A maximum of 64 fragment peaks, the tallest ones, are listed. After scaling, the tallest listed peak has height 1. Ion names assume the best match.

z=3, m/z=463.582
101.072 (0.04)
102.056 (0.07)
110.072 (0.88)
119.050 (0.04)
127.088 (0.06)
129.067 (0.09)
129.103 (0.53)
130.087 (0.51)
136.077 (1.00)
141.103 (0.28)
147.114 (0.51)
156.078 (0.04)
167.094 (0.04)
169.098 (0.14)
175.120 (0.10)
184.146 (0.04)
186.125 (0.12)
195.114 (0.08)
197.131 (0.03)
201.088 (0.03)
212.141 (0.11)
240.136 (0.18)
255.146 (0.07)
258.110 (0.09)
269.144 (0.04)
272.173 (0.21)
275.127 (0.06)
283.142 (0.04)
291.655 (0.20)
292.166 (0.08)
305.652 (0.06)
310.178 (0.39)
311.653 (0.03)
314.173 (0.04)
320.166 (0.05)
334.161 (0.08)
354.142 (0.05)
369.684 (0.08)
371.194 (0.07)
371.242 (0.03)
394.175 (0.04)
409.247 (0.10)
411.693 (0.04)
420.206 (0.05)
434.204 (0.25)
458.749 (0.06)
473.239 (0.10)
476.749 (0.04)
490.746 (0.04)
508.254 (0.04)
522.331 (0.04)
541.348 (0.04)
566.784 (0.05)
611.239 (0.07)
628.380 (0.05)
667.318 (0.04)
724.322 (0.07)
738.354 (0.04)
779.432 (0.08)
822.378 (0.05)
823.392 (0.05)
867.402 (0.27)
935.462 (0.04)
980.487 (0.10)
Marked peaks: immonium Y (136.08); immonium H (110.07); y1-H2O (129.10); y1 (147.11); y1-NH3 (130.09); y2 (310.18); b8 (867.40); b8++ (434.20); b2-NH3 (240.14); b9 (980.49); b4 (473.24); y3 (409.25); internal-GAE (258.11); b1 (129.07); y7 (779.43); b6++ (334.16); y2-H2O (292.17); b7++ (369.68); immonium E (102.06); internal-GAEI (371.19); y8++ (458.75); b5++ (305.65); internal-TDH (354.14); y10++ (566.78); a1 (101.07); b7 (738.35); b6 (667.32); y4 (522.33); b9++ (490.75); internal-AEI (314.17); internal-AE (201.09)
Proposed peptide: [+57.0215]-AKTDHGAEIVYK [more likely than not] or AK[+57.0215]TDHGAEIVYK [less likely]
The fragments leave the site open.
Protein: Microtubule-associated protein tau (MAPT, P10636)
Protein positions: 701-712
Species: Homo sapiens

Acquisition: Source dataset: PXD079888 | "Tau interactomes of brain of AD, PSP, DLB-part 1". Origin (species): Homo sapiens. Recorded for this sample: material: postmortem brain; clinical group: progressive supranuclear palsy; treatment: pull-down with T18 anti-misfolded tau antibody. Protein digestion was performed with trypsin. The instrument was Q Exactive, and the fragmentation method was HCD.